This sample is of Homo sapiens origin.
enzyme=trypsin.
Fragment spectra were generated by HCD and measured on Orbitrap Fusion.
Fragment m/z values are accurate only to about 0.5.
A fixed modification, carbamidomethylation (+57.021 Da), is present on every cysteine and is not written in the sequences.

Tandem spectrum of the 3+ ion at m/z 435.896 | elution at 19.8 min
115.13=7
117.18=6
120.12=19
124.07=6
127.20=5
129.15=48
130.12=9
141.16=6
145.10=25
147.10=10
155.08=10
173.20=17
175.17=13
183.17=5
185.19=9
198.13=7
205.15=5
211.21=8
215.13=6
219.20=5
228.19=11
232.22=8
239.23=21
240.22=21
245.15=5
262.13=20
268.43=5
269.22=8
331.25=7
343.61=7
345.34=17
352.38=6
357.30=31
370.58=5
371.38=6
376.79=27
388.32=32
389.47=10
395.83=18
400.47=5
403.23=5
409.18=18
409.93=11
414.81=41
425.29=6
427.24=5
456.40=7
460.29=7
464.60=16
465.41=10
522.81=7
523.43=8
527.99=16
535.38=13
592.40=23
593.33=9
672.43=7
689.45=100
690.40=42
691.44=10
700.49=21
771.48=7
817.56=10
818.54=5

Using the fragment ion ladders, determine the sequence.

The 3+ precursor at m/z 435.896 corresponds to a neutral mass of 1304.666 Da.

y series, reading in from the C-terminus, initial value water plus a proton (19.018):
y1 175.17: +156.15 = R
y2 232.22: +57.05 = G
y3 331.25: +99.03 = V
y4 388.32: +57.07 = G
y5 535.38: +147.06 = F
y6 592.40: +57.02 = G
y7 689.45: +97.05 = P
y8 817.56: +128.11 = K/Q
From the last y ion up to MH+: 488.11 = an unassigned stretch

Reading the b ions from the N-terminus, with a proton (1.007) as the start:
b? 115.13: +114.12 = a gap consistent with N, or G + G
b? 262.13: +147.00 = a gap consistent with F, or M(+15.99)
b? 771.48: +509.35 = an unassigned stretch

b 262.13 plus y 817.56 differs from the neutral mass plus two protons by 226.99 = a gap that could be A + R, or K/Q + V, or L/I + N

From these steps alone: [114.12 Da][147.00 Da][226.99 Da](K/Q)PGFGVGR.

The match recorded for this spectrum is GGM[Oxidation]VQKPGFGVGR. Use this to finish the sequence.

The gap of 114.12 is GG, calculated 114.043.
The gap of 147.00 is M[Oxidation], calculated 147.035.
The gap of 226.99 is VQ, calculated 227.127.
Whole peptide: calculated 1304.666 Da, measured 1304.666.

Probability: 99%
Explained peaks: y7 = 689.45 | y7 isotope = 690.40 | y4 = 388.32 | y6 = 592.40 | b3 = 262.13 | Imm-F = 120.12 | y8(2+) = 409.18 | y7(2+) = 345.34 | y1 = 175.17 | y5 = 535.38 | y8 = 817.56 | y4 isotope = 389.47 | y6 isotope = 593.33 | y2 = 232.22 | b8 = 771.48 | y3 = 331.25 | y7-NH3 = 672.43 | y10(2+) = 522.81 | b2 = 115.13 | y8 isotope = 818.54